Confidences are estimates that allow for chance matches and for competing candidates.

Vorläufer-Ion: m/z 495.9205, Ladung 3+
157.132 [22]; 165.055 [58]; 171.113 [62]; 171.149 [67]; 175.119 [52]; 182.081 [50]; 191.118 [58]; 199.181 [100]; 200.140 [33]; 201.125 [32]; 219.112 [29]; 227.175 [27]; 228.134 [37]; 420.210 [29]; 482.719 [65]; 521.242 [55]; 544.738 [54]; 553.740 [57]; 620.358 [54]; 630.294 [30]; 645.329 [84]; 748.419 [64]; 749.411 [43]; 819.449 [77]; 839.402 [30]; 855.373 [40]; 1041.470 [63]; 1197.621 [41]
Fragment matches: y1 (175.12), y5 (645.33), y7 (839.40), y7^2 (420.21), y9 (1041.47), y9^2 (521.24), y11^2 (630.29), b2 (227.18), a2 (199.18)
Likeliest peptide: ILAFSDGHNEINR (90%)
Elemental formula: C64H100N20O21 | Calculated monoisotopic mass: 1484.7372 Da | Precursor mass error: +1.7 ppm | Intensity explained: 33% | Bonds covered: 5 of 12 | Observed mass: 1484.740 Da | Order taken from the database: A3-F4, S5-D6, G7-H8, N9-N12

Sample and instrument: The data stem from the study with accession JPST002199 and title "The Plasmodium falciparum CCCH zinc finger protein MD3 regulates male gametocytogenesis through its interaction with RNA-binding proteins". Conditions of this sample: organism: Plasmodium falciparum. The peptides result from digestion with trypsin. Fragmentation | HCD.